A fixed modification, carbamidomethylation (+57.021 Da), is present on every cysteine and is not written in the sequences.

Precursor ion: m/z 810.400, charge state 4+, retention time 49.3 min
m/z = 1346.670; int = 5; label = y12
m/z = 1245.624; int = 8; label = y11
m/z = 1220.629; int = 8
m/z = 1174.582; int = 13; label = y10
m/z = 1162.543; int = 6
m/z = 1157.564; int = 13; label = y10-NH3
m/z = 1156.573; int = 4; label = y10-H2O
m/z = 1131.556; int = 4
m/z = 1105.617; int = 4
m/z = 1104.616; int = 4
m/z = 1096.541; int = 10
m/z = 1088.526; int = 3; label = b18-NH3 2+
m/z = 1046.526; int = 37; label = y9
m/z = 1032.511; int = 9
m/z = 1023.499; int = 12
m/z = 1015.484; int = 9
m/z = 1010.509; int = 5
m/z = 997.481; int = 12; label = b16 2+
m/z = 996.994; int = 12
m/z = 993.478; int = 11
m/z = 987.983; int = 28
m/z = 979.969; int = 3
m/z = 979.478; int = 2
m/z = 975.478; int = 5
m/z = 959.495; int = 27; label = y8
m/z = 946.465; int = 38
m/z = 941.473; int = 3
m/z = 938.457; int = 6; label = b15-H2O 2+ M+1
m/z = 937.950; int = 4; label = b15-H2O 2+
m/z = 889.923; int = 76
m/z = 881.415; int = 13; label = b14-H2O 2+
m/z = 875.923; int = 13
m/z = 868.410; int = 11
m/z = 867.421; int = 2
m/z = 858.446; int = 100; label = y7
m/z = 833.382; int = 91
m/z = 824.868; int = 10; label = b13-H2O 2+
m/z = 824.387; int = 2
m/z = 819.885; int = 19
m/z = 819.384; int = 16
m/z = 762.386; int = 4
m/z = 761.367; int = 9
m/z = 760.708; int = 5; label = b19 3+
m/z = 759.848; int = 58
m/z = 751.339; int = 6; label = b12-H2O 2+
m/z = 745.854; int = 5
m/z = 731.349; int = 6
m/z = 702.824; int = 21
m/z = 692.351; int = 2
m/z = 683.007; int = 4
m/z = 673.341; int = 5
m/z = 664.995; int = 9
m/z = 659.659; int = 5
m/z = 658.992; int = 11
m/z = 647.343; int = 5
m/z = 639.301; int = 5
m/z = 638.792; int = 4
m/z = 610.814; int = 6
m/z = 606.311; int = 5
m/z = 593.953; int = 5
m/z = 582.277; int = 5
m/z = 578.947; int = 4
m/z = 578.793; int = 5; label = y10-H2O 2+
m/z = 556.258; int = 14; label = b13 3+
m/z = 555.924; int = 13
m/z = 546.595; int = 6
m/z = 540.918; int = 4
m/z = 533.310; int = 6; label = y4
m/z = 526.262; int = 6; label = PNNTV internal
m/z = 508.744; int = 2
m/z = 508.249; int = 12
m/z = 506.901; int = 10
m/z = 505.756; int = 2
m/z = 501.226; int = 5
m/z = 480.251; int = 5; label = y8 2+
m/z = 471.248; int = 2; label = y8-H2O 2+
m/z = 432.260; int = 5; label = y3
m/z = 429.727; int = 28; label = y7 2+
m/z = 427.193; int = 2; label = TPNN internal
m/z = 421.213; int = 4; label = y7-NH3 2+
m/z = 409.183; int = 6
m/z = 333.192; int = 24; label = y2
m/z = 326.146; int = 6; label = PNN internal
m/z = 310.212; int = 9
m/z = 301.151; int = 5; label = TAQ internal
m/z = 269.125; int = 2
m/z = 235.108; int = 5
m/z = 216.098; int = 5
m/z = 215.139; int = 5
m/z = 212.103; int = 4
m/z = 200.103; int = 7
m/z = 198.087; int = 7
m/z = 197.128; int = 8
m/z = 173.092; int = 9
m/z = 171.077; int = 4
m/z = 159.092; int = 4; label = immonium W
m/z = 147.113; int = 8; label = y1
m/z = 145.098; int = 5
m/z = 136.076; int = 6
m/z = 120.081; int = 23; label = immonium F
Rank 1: [Acetyl]-FDGNKQHFFNQNFLLTAQSTPNNTVWK
Chance of being right: 99%
Formula: C148H212N40O43
Matched intensity: 37%
Taxon: Homo sapiens
Order not shown by the fragments: F1-F13, P21-N23

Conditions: Sampled organism(s): Homo sapiens. Peptides were produced with trypsin as the protease. The spectra were recorded with HCD fragmentation.